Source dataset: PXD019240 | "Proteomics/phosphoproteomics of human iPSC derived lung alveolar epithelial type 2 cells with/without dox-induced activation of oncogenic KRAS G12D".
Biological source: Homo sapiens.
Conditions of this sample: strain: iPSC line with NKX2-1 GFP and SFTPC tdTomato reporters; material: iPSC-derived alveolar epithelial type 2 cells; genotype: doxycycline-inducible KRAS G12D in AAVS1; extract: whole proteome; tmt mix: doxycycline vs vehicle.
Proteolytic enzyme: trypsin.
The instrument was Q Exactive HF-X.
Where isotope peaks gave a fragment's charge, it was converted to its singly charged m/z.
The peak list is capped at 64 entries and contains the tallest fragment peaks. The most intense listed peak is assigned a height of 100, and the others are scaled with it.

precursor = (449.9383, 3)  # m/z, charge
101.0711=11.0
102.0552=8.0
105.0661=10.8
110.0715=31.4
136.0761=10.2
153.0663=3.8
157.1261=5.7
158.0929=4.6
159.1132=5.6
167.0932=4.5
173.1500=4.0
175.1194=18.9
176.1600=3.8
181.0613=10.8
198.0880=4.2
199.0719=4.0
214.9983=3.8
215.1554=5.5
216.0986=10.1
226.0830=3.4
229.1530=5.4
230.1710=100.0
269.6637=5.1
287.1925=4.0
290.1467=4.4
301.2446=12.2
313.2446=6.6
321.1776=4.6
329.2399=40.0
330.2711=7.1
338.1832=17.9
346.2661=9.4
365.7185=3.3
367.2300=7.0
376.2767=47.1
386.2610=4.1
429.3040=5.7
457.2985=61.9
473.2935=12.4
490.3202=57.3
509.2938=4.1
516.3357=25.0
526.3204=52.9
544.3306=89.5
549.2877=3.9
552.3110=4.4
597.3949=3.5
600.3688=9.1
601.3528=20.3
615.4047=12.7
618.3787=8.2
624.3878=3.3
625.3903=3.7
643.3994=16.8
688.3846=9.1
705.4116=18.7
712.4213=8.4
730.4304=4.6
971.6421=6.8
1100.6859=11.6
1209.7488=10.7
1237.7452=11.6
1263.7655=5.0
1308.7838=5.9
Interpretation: [+229.1629]-VQSVSQNK[+229.1629] (99%)
Molecular formula: C52[13C]8H104N14[15N]2O18
Calculated monoisotopic mass: 1346.7924 Da
Intensity explained: 69%
Bond coverage: 7 of 7
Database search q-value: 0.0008
Source protein: U3 small nucleolar RNA-associated protein NOL7 (NOL7, Q9UMY1)
Protein positions: 163-170
Measured neutral mass: 1346.793 Da
Fragment matches: imm(Q) = 101.0711; QS-H2O internal = 198.0880; QS internal = 216.0986; whole tag = 230.1710; a1 = 301.2446; b1 = 329.2399; y1 = 376.2767; a2 = 429.3040; b2 = 457.2985; y2-NH3 = 473.2935; y2 = 490.3202; a3 = 516.3357; b3-H2O = 526.3204; b3 = 544.3306; y3-H2O = 600.3688; y3-NH3 = 601.3528; a4 = 615.4047; y3 = 618.3787; b4-H2O = 625.3903; b4 = 643.3994; y4-NH3 = 688.3846; y4 = 705.4116; b5-H2O = 712.4213; b5 = 730.4304